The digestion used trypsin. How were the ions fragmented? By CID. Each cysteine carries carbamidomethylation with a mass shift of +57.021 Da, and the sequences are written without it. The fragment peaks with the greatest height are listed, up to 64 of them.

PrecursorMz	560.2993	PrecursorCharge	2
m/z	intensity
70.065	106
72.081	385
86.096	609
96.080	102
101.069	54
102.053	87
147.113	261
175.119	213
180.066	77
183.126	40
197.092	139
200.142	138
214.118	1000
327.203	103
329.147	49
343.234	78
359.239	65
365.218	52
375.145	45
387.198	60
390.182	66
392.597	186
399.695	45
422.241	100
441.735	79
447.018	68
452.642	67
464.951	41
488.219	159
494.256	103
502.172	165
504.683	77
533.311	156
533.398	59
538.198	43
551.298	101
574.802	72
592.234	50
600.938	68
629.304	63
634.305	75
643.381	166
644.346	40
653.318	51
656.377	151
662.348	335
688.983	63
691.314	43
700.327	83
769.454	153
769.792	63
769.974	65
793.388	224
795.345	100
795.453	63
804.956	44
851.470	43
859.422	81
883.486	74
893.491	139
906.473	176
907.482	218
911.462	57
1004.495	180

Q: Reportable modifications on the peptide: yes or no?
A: No, none.

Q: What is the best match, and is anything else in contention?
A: VNIMESSAIR (confidence 90%)

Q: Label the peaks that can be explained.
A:
  72.08 imm V
  86.10 imm L/I
  175.12 y1
  197.09 b2-17
  214.12 b2
  327.20 b3
  359.24 y3
  488.22 int(NIME)
  662.35 y6
  793.39 y7
  906.47 y8

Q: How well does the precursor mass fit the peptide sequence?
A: The mass error is +7.7 ppm, as the calculated m/z is 560.2950.

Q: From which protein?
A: Serine/threonine-protein phosphatase with EF-hands (PPEF1, A0A9L0S9S7), residues 466 to 475.

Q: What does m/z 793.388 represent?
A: The ion observed at m/z 793.388 is y7. It represents the last 7 residues (MESSAIR), charge 1+.

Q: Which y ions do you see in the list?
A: y1, y3, y6, y7 and y8.